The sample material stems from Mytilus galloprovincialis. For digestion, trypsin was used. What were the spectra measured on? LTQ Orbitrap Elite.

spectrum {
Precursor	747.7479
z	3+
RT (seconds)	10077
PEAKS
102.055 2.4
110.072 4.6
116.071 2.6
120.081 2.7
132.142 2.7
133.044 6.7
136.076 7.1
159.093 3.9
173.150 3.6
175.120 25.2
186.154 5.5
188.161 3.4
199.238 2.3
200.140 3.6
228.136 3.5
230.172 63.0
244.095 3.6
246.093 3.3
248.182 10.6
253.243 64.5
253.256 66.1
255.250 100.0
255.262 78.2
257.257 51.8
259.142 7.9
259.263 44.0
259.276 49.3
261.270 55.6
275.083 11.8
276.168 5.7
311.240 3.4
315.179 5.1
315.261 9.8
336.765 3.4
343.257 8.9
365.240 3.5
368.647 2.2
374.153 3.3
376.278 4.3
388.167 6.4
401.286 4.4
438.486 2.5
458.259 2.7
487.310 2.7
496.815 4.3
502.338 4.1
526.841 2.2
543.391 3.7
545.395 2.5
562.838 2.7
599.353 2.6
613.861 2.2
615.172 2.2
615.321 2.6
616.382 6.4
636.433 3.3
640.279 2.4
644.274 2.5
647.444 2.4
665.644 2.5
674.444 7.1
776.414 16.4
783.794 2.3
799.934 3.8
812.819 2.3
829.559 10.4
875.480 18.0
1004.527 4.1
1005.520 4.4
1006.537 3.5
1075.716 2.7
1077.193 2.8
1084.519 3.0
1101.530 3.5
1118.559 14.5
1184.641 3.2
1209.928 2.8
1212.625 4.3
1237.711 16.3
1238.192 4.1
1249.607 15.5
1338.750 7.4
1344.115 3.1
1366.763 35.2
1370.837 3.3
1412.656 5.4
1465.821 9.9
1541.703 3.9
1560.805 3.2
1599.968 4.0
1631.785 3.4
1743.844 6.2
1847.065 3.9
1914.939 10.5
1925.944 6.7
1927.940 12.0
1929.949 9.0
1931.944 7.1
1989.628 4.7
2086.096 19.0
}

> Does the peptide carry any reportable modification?
Yes, namely a TMT 6/10/11-plex tag on the N-terminus, a TMT 6/10/11-plex tag on K2 and carbamidomethylation on C9.

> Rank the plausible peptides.
(tmt)-IK(tmt)EYMNEVC(cam)NLLTR
Conf.: 99%
Other candidates: nothing close

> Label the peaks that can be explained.
230.172 tag ion | 1366.763 b7 | 175.120 y1 | 875.480 y7 | 776.414 y6 | 1237.711 b6 | 1249.607 y10 | 1118.559 y9 | 829.559 b3 | 1465.821 b8 | 315.261 a1 | 343.257 b1 | 259.142 y2-NH3 | 1338.750 a7 | 136.076 Y immonium | 133.044 C(cam) immonium | 388.167 internal C(cam)NL | 616.382 y5 | 276.168 y2 | 496.815 b4^2 | 502.338 y4 | 1004.527 y8 | 1541.703 y12 | 374.153 internal VC(cam)N | 599.353 y5-NH3 | 102.055 E immonium

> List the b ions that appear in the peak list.
b1, b3, b4, b6, b7 and b8.

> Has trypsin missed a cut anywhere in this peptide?
1 left uncut: after K2.